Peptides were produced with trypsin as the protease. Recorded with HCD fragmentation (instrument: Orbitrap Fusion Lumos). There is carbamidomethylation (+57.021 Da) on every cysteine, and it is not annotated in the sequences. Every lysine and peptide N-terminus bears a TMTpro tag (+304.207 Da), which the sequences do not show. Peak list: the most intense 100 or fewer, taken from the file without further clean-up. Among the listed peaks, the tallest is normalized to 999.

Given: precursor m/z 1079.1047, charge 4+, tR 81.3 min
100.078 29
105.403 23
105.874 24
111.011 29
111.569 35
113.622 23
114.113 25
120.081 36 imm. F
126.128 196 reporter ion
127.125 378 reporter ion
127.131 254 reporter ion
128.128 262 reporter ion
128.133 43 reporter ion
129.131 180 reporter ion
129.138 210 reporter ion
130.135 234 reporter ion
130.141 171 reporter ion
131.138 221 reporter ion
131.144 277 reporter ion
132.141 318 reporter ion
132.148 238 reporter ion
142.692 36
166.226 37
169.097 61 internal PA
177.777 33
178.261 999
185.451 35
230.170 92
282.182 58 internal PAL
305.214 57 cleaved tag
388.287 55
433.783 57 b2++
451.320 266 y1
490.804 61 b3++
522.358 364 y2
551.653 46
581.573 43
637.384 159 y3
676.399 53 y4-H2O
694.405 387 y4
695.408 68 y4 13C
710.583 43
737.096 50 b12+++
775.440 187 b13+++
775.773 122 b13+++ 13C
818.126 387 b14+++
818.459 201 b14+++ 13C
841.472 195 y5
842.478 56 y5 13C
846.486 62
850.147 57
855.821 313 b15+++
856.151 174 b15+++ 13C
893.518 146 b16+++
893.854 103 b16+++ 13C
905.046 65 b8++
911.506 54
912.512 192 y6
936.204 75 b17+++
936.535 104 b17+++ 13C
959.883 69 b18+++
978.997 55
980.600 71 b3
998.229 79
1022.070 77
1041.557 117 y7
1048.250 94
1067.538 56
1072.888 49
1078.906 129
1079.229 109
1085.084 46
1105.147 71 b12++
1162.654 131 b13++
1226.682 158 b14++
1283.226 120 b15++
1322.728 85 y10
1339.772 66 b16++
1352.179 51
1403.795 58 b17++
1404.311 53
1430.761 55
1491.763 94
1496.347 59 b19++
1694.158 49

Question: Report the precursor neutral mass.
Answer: 4312.390 Da, calculated as (m/z − 1.00728) × 4.

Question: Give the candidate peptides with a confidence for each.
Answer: KENPNANKGTLEDQIIQANPALEAFGN[Deamidated]AK [0.99]

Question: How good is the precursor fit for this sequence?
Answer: The error is +2.0 ppm, given a calculated m/z of 1079.1025.